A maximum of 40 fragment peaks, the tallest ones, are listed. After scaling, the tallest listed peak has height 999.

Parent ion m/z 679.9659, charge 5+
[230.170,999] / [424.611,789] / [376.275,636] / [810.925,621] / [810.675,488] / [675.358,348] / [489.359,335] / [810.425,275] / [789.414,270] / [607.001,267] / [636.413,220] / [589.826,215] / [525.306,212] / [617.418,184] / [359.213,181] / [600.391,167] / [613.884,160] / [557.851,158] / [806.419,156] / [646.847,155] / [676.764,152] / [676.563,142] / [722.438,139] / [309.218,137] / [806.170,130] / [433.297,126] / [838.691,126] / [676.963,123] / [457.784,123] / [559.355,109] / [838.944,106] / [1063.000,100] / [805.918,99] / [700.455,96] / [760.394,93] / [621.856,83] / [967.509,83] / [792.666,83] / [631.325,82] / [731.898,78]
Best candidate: (tmt)-EFK(tmt)GEENGIDC(cam)SQGDK(tmt)PAE(me)R(me)GK(tmt)
ID confidence: good, 85%
Calculated mass: 3394.7962 Da
Precursor error: -0.9 ppm
Intensity explained: 59%
From protein: Ubiquitin-associated protein 2 (Ubap2, Q91VX2)
Organism: Mus musculus
Residues the ladder does not order: F2-E5, C11-Q13, G14-D15, P17-R20
What each peak is:
230.170 whole tag
359.213 b1
376.275 y1
424.611 y7 3+
433.297 y2
457.784 y6 2+
525.306 b5 2+
589.826 b6 2+
607.001 y12 3+
636.413 y7 2+
646.847 b7 2+
675.358 b8 2+
676.563 precursor-NH3 5+
676.764 precursor-NH3 5+ M+1
676.963 precursor-NH3 5+ M+2
722.438 y9 2+
731.898 b9 2+
789.414 b10 2+
967.509 y13 2+
1063.000 b15 2+

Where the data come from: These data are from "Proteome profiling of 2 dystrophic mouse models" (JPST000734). The sample is from Mus musculus. The sample: strain: C57BL/6 background; material: tibialis anterior muscle; health: mixed: healthy and Duchenne muscular dystrophy models; multiplexed genotypes: wild type, mdx, mdx52 (3 mice each); fraction: IEF fraction 58. Peptides were produced with trypsin as the protease. Spectra from Q Exactive, fragmentation method HCD.